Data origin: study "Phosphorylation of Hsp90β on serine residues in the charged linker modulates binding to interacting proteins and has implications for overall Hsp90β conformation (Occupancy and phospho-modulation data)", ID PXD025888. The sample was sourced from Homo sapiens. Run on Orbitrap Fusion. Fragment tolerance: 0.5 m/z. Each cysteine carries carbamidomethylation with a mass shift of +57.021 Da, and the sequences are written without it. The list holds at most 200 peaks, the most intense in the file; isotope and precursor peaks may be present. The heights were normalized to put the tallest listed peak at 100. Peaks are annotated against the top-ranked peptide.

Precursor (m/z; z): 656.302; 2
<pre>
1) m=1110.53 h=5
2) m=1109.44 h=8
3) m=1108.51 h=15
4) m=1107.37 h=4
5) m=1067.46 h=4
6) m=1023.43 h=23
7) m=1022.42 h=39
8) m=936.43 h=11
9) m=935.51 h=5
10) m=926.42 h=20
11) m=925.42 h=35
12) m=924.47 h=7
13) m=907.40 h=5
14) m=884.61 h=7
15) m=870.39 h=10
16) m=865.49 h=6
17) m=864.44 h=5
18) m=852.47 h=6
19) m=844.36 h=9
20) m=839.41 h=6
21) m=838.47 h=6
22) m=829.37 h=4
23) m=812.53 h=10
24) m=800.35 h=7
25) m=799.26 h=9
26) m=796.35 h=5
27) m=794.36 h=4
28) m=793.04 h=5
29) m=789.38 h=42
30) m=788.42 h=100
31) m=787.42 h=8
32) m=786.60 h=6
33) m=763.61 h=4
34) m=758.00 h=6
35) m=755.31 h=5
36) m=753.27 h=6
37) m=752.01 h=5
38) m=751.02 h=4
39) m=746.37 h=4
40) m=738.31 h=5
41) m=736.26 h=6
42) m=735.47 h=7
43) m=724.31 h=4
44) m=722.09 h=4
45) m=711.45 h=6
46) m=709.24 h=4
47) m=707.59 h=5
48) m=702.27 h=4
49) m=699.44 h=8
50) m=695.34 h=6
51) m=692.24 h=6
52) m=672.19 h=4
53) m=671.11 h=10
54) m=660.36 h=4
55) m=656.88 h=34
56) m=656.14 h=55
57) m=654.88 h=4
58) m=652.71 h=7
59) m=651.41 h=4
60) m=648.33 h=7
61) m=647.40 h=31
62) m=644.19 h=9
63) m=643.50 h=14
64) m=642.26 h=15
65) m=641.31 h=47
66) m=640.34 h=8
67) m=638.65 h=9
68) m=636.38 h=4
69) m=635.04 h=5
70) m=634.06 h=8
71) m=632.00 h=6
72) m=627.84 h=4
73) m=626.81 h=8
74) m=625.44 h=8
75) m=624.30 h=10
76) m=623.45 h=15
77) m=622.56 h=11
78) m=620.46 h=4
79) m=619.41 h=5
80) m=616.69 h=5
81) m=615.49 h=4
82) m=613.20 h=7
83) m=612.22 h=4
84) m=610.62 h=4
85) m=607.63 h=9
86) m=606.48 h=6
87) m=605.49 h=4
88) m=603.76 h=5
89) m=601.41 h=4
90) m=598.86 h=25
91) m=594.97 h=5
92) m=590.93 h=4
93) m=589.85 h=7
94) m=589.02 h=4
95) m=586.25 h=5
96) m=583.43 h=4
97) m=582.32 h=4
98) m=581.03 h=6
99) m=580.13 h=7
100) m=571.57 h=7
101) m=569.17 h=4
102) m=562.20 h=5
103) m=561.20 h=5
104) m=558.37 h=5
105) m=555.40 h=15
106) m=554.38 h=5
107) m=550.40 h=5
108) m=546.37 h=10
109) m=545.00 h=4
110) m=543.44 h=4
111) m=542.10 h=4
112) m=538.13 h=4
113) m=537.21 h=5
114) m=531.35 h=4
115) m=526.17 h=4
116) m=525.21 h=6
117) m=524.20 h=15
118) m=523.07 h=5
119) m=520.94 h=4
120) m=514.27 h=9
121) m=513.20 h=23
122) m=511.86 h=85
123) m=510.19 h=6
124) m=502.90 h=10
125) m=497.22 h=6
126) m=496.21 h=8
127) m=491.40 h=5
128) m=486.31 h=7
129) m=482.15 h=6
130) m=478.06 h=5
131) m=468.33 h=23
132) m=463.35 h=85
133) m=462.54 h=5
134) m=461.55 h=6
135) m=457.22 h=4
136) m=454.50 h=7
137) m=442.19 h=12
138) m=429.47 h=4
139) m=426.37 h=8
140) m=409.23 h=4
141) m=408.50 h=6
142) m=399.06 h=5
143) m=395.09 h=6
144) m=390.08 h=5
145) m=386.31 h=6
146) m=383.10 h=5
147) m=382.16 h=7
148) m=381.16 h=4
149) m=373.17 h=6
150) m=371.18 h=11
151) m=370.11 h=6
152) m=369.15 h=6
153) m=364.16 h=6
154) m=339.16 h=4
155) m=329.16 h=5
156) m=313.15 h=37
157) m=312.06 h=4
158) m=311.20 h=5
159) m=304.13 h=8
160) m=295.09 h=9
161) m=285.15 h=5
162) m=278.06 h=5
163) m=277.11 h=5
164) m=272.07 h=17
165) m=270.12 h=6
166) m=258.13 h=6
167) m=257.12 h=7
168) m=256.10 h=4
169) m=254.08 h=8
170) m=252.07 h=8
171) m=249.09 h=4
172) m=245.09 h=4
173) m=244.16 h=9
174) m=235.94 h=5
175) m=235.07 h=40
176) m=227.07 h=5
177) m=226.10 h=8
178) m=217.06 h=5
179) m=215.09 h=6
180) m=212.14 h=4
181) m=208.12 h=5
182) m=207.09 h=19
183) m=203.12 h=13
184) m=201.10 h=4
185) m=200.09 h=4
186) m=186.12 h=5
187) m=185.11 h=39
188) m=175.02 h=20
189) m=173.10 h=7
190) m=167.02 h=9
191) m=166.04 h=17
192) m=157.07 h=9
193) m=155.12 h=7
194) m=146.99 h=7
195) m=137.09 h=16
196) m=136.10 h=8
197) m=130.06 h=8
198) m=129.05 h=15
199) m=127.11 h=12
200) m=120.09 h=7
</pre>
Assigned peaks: y1 at 185.11, y2 at 313.15, y3 at 442.19, y4 at 513.20, y5 at 641.31, y6 at 788.42, y7 at 925.42, y7^2 at 463.35, y8 at 1022.42, y8^2 at 511.86, y10^2 at 598.86, b2 at 203.12, b5 at 524.20, b7 at 799.26, b8 at 870.39, y2-H2O at 295.09, y7-H2O at 907.40, b3-H2O at 272.07, b4-H2O at 369.15, a2 at 175.02, y9^2 or b10-H2O^2 at 555.40, p-H2O^2 at 647.40, F immonium at 120.09, y4 isotope at 514.27, b5 isotope at 525.21, y5 isotope at 642.26, y6 isotope at 789.38, y7 isotope at 926.42, y8 isotope at 1023.43
Sequences that fit:
1. DSSPHFQAEQR[Label:13C(6)15N(4)], 99%
PTMs: a heavy SILAC label on R11; Formula: C48[13C]6H80N14[15N]4O20; Explained intensity: 40%; Bond coverage: 10 of 10; Species: Homo sapiens; Neutral mass: 1310.589 Da; Residues whose order the peaks leave open: none